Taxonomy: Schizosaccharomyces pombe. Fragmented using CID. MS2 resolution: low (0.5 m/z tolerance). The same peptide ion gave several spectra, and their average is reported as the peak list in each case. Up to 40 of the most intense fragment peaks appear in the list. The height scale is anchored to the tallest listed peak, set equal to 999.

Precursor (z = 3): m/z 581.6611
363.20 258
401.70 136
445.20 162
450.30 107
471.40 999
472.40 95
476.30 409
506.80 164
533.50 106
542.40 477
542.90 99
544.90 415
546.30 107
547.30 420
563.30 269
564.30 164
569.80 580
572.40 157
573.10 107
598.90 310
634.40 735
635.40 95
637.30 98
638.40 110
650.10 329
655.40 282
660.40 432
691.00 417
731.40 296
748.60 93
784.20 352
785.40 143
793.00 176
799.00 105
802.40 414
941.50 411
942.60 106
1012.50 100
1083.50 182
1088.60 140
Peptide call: ASATNPLFPLAIALDTK (confidence 99%)
PTMs: none; Molecular formula: C80H131N19O24; Monoisotopic mass: 1741.9614 Da; From protein: Pyruvate kinase (pyk1, Q10208); Location: 77-93
Fragment ions: [(471.40, "y9 2+"), (634.40, "b13 2+"), (542.40, "b11 2+"), (660.40, "y6"), (547.30, "y5"), (691.00, "b14 2+"), (544.90, "y10 2+"), (802.40, "b8"), (941.50, "y9"), (476.30, "y4"), (650.10, "y12 2+"), (598.90, "b12 2+"), (731.40, "y7"), (655.40, "b7"), (363.20, "y3"), (1083.50, "b11"), (793.00, "y15 2+"), (506.80, "b10 2+"), (445.20, "b5"), (1088.60, "y10"), (401.70, "b8 2+"), (638.40, "b7-NH3"), (450.30, "b9 2+"), (533.50, "b11-H2O 2+"), (942.60, "y9 13C"), (799.00, "b16 2+"), (1012.50, "b10"), (637.30, "b7-H2O"), (748.60, "b15 2+ or y14-H2O 2+")]